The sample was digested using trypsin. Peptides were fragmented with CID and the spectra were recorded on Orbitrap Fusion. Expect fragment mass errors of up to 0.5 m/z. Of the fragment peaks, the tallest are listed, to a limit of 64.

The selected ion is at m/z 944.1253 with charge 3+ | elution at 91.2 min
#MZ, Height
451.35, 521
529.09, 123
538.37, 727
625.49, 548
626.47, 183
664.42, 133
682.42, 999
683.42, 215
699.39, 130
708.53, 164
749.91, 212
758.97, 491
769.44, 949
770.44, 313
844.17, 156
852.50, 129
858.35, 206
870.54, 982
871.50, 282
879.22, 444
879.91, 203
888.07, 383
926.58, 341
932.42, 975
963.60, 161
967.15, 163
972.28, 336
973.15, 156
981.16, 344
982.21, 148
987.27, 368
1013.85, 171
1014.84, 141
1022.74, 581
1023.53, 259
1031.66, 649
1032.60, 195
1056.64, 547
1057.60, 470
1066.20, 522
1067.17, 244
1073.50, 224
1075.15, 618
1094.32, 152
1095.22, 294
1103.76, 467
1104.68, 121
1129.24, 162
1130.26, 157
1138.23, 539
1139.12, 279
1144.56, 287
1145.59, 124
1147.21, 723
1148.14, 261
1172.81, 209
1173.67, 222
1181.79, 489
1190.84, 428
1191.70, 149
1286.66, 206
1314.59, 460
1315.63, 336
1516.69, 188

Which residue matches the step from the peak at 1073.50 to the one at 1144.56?
For a gap of 71.06, the match is alanine (A), with residue mass 71.04.

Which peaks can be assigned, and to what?
451.35 = y1; 529.09 = y7++; 538.37 = y2; 625.49 = y3; 626.47 = y3 13C; 664.42 = y4-H2O; 682.42 = y4; 683.42 = y4 13C; 708.53 = b13++ or y10++; 749.91 = y11-H2O++; 758.97 = y11++; 769.44 = y5; 770.44 = y5 13C; 844.17 = y13++; 852.50 = y6-H2O; 858.35 = b7; 870.54 = y6; 871.50 = y6 13C; 888.07 = b16++; 981.16 = b17++; 987.27 = y16++; 1031.66 = b18++; 1056.64 = y7; 1073.50 = b9; 1075.15 = b19++; 1103.76 = b20++; 1144.56 = b10; 1145.59 = b10 13C; 1147.21 = b21++; 1190.84 = b22++; 1286.66 = y9; 1314.59 = b12; 1315.63 = b12 13C; 1516.69 = y11

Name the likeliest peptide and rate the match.
1. VEHNQSYSQAGITETEWTSGSSK(tmtpro), very strong, 99%